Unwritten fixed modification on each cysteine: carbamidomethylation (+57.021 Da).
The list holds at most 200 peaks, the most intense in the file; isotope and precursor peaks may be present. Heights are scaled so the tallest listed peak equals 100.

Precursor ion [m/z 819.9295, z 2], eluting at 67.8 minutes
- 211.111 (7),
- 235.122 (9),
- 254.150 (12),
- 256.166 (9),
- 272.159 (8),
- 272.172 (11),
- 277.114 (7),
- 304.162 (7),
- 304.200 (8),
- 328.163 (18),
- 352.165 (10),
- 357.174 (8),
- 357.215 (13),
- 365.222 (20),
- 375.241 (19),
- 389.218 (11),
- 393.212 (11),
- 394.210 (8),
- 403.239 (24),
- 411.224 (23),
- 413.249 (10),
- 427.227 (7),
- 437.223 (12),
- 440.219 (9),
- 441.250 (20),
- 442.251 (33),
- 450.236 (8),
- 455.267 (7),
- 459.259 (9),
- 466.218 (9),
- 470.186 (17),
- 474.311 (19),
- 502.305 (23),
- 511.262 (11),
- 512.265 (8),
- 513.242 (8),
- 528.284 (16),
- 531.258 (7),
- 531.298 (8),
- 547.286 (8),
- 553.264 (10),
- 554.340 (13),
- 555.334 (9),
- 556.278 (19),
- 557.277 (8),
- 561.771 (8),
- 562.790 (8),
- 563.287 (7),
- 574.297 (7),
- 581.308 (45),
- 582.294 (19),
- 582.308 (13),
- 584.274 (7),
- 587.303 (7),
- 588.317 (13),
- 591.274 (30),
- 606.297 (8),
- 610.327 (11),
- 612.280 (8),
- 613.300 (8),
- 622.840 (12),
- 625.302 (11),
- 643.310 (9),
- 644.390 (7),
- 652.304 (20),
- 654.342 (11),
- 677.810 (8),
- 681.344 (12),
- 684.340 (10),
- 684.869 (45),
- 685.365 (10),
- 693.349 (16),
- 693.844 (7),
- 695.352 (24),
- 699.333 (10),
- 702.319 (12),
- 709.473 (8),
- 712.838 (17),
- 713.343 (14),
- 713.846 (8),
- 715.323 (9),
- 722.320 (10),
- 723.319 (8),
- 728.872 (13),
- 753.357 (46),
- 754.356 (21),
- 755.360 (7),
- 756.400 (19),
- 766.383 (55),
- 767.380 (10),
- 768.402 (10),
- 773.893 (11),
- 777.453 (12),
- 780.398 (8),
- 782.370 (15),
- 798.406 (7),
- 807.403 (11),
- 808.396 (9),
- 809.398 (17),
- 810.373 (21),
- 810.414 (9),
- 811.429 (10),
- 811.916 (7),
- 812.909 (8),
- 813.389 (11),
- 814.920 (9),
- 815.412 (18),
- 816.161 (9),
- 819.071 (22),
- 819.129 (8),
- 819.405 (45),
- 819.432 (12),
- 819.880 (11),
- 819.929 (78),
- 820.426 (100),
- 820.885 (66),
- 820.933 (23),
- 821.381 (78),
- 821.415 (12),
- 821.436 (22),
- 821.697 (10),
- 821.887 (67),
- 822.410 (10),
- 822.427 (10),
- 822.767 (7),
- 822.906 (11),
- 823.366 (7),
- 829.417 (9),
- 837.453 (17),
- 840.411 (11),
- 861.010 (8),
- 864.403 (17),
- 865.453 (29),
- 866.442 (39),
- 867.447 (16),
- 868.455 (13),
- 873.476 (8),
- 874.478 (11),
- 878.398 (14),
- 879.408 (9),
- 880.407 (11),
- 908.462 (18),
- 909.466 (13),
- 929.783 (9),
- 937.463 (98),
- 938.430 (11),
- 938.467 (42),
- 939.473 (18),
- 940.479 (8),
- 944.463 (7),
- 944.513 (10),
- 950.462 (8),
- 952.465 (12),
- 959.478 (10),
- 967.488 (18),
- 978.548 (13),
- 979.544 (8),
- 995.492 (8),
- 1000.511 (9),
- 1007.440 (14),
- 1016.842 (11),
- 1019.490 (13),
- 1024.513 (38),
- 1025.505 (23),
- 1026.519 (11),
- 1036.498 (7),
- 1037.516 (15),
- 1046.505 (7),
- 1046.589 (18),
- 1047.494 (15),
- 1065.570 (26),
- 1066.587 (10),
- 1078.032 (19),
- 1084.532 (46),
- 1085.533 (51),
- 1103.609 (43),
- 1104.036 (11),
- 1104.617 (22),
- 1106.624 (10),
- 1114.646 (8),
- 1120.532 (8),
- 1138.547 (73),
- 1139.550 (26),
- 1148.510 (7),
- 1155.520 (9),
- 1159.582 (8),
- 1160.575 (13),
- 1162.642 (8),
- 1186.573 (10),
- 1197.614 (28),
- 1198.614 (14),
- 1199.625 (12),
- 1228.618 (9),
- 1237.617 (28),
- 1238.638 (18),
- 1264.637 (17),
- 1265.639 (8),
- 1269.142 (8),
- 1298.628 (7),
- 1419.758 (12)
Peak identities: [(272.172, "y2"), (581.308, "y5"), (695.352, "y6"), (766.383, "y7"), (865.453, "y8"), (978.548, "y9"), (1065.570, "y10"), (1228.618, "y11"), (411.224, "b4"), (574.297, "b5"), (873.476, "b8"), (944.513, "b9"), (393.212, "b4-H2O"), (556.278, "b5-H2O"), (643.310, "b6-H2O"), (756.400, "b7-H2O"), (811.429, "p-NH3++"), (819.929, "p++"), (557.277, "b5-H2O iso1"), (582.308, "y5 iso1"), (767.380, "y7 iso1"), (820.426, "p++ iso1"), (820.933, "p++ iso2"), (821.436, "p++ iso3"), (979.544, "y9 iso1")]
Sequence: EPALYSLVANPPDPR
Certainty: 0.99
Alternative assignments: none in contention
Precursor error: +1.9 ppm; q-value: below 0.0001

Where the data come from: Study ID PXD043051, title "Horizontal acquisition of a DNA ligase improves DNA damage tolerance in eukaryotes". The sample comes from Adineta vaga. The sample: material: whole animal soluble protein extract. Enzyme: trypsin. For these measurements the instrument was timsTOF Pro.